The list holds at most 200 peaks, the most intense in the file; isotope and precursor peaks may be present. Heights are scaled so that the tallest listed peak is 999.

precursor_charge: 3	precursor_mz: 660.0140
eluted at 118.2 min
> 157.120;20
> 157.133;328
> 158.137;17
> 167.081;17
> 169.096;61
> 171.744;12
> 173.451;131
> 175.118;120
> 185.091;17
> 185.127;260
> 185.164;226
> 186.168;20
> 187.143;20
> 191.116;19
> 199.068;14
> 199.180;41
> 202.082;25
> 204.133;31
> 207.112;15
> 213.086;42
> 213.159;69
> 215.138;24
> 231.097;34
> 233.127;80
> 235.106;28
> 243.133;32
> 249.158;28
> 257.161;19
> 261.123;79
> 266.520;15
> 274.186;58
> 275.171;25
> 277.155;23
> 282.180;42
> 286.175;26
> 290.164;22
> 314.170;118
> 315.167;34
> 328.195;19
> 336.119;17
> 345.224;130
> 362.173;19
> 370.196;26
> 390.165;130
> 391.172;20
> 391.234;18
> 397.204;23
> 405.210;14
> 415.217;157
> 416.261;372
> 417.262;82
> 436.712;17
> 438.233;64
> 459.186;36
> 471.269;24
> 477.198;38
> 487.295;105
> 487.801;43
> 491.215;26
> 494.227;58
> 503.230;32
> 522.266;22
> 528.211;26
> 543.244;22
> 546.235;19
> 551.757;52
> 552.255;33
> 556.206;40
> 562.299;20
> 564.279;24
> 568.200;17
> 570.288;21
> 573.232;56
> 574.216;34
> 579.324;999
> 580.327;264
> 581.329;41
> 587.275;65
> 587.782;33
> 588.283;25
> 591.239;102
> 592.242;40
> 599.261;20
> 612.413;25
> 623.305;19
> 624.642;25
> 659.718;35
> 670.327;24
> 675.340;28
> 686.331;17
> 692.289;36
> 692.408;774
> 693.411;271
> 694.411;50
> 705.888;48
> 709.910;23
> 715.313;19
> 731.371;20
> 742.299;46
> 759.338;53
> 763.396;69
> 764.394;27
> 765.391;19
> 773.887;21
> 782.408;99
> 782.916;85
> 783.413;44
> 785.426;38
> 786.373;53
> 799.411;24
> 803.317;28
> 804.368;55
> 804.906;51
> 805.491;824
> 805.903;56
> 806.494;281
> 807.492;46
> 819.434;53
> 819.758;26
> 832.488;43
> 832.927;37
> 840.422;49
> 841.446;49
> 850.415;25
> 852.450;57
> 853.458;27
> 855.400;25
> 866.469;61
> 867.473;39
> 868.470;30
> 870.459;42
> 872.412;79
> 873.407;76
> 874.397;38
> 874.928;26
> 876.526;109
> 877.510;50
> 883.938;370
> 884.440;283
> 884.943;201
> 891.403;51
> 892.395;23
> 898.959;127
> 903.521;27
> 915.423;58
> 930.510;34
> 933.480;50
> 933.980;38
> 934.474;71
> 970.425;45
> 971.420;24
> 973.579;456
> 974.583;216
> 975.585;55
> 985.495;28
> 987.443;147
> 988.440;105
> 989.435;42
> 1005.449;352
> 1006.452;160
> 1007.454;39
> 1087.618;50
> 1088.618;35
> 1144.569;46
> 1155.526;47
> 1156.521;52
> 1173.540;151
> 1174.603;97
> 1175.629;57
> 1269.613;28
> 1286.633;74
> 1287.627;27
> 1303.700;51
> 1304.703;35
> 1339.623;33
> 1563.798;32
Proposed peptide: ALETPYESNPALLYAAVR - 99%
Formula: C90H140N22O28; Calculated mass: 1977.0207 Da; Precursor error: -0.3 ppm; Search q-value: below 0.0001; Measured neutral mass: 1977.020 Da
Fragment annotation: 157.133 = a2, 158.137 = a2+i, 169.096 = internal PA, 175.118 = y1, 185.127 = b2, 202.082 = internal SN, 207.112 = internal YA-CO, 213.086 = internal ET-H2O, 215.138 = internal LE-CO, 231.097 = internal ET, 233.127 = internal PY-CO, 235.106 = internal YA, 243.133 = internal LE, 249.158 = internal LY-CO, 257.161 = y2-NH3, 261.123 = internal PY, 274.186 = y2, 277.155 = internal LY, 282.180 = internal PAL, 286.175 = a3, 290.164 = y5^2, 314.170 = b3, 328.195 = y3-NH3, 345.224 = y3, 362.173 = internal TPY, 390.165 = internal PYE, 391.172 = internal PYE+i, 397.204 = b4-H2O, 405.210 = internal YAAV, 415.217 = b4, 416.261 = y4, 417.262 = y4+i, 477.198 = internal PYES, 487.295 = y9^2, 487.801 = y9^2+i, 491.215 = internal ETPY, 562.299 = y5-NH3, 579.324 = y5, 580.327 = y5+i, 581.329 = y5+2i, 591.239 = internal PYESN, 592.242 = internal PYESN+i, 675.340 = b6, 692.408 = y6, 693.411 = y6+i, 694.411 = y6+2i, 773.887 = y14-NH3^2, 782.408 = y14^2, 782.916 = y14^2+i, 783.413 = y14^2+2i, 786.373 = b7-H2O, 804.368 = b7, 805.491 = y7, 806.494 = y7+i, 807.492 = y7+2i, 832.927 = y15^2, 876.526 = y8, 891.403 = b8, 973.579 = y9, 974.583 = y9+i, 975.585 = y9+2i, 987.443 = b9-H2O, 988.440 = b9-H2O+i, 989.435 = b9-H2O+2i, 1005.449 = b9, 1006.452 = b9+i, 1007.454 = b9+2i, 1087.618 = y10, 1088.618 = y10+i, 1155.526 = b11-H2O, 1156.521 = b11-NH3, 1173.540 = b11, 1286.633 = b12, 1287.627 = b12+i, 1303.700 = y12, 1304.703 = y12+i, 1563.798 = y14

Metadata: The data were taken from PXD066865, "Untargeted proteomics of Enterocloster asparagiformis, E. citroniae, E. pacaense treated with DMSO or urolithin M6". Conditions of this sample: material: cell lysate; treatment: vehicle (DMSO); time: 4 h. Proteins were cut into peptides with trypsin. The instrument used was Orbitrap Fusion.